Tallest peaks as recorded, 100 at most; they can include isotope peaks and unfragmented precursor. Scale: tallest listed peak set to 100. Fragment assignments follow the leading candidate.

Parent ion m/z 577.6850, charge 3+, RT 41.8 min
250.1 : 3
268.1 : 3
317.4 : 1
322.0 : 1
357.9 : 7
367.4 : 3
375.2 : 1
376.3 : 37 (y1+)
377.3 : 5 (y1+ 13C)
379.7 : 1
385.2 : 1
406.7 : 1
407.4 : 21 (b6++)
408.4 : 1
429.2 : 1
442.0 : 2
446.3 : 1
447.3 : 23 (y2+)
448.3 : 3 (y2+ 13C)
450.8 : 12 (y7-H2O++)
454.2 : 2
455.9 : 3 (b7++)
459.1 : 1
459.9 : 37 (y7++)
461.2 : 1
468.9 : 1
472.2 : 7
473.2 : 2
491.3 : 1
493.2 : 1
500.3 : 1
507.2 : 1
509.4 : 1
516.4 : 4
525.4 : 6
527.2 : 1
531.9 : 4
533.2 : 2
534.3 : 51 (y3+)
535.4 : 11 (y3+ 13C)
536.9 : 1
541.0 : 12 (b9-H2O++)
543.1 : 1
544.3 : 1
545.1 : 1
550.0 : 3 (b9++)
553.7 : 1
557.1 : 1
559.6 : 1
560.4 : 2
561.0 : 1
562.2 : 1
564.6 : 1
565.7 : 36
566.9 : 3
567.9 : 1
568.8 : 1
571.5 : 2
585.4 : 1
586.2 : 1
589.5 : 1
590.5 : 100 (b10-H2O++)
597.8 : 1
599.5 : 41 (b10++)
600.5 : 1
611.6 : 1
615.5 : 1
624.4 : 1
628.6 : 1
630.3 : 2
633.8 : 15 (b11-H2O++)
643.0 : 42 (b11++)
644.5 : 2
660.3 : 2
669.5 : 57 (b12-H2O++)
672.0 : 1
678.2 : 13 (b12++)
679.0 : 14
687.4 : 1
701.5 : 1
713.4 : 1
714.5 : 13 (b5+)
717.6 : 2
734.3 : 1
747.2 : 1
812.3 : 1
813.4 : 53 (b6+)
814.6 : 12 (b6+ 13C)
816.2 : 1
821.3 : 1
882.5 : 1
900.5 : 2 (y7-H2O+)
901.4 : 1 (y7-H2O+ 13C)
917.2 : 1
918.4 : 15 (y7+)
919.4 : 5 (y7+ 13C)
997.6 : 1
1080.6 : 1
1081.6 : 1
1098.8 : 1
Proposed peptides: {"[TMT6plex]-NSLVAVPSTVSAK[TMT6plex]": 0.99}
PTMs: a TMT 6/10/11-plex tag on the N-terminus and a TMT 6/10/11-plex tag on K13; Calculated mass: 1730.0344 Da; Backbone bonds with an ion: 7 of 12; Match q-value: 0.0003; Protein: Isoform 4 of Serine/threonine-protein phosphatase 2A 56 kDa regulatory subunit gamma isoform (PPP2R5C, Q13362-4); Species: Homo sapiens; Order taken from the database: N1-A5, S8-T9

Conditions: Sample organism: Homo sapiens. Sample conditions: material: nuclear lysate; extract: streptavidin enrichment of biotin-tagged chromatin proteins. The peptides result from digestion with trypsin. Fragmentation was carried out by CID, with LTQ Orbitrap as the instrument. Fragment tolerance: 0.5 m/z.